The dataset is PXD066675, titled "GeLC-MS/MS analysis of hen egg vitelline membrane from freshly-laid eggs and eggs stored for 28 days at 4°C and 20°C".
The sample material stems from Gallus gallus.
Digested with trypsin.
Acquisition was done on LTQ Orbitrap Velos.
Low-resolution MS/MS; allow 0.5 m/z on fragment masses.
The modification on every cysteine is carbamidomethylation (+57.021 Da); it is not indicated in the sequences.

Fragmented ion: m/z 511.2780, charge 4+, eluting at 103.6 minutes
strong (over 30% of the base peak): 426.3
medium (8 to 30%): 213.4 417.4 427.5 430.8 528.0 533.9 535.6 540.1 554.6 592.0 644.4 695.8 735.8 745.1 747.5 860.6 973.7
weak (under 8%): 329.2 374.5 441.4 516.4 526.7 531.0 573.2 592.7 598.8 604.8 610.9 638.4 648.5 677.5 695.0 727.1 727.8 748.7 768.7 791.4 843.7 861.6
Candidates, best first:
#1 LVYENQLISTIDVQPGPR [very high, 99%]
PTMs: none
Precursor error: -0.7 ppm
From protein: Zona pellucida glycoprotein 1 (ZP1, A0A8V0Z7G6)
Location: 755-772
Species: Gallus gallus
Observed mass: 2041.083 Da
Fragment assignments: b2 at 213.4 | y3 at 329.2 | y4 at 426.3 | y4 M+1 at 427.5 | y8++ at 441.4 | b9++ at 531.0 | y10++ at 535.6 | y5 at 554.6 | y11++ at 592.0 | y12++ at 648.5 | b12++ at 695.8 | b13++ at 745.1 | b6 at 747.5 | y7 at 768.7 | b7-NH3 at 843.7 | b7 at 860.6 | b7 M+1 at 861.6 | b8 at 973.7